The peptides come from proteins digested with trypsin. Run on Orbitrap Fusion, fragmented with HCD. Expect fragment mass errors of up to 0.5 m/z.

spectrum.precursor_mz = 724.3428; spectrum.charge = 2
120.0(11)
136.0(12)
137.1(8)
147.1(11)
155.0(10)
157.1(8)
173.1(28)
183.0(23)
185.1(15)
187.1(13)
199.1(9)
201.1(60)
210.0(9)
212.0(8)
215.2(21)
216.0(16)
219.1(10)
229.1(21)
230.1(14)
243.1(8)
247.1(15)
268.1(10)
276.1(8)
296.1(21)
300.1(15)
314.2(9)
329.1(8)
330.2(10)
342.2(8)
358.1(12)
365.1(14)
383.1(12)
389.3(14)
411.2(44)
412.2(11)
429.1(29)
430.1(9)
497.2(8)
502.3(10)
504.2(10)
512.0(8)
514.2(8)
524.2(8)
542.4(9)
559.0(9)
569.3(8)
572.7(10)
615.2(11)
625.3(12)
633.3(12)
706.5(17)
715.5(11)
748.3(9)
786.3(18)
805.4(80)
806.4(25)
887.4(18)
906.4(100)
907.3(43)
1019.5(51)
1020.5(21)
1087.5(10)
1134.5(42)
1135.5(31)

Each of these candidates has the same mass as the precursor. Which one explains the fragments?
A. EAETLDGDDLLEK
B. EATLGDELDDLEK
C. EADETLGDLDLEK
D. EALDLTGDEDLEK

The answer is D. Ion matches (b and y): 6 for A, 5 for B, 6 for C and 14 for D.

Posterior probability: 99%
Peak assignments: 147.1 [y(1)], 173.1 [a(2)], 183.0 [b(2)-H2O], 201.1 [b(2)], 276.1 [y(2)], 296.1 [b(3)-H2O], 314.2 [b(3)], 389.3 [y(3)], 411.2 [b(4)-H2O], 412.2 [b(4)-H2O isotope], 429.1 [b(4)], 430.1 [b(4) isotope], 504.2 [y(4)], 514.2 [a(5)], 524.2 [b(5)-H2O], 542.4 [b(5)], 625.3 [b(6)-H2O], 633.3 [y(5)], 715.5 [precursor-H2O^2+], 748.3 [y(6)], 805.4 [y(7)], 806.4 [y(7) isotope], 906.4 [y(8)], 907.3 [y(8) isotope], 1019.5 [y(9)], 1020.5 [y(9) isotope], 1134.5 [y(10)], 1135.5 [y(10) isotope]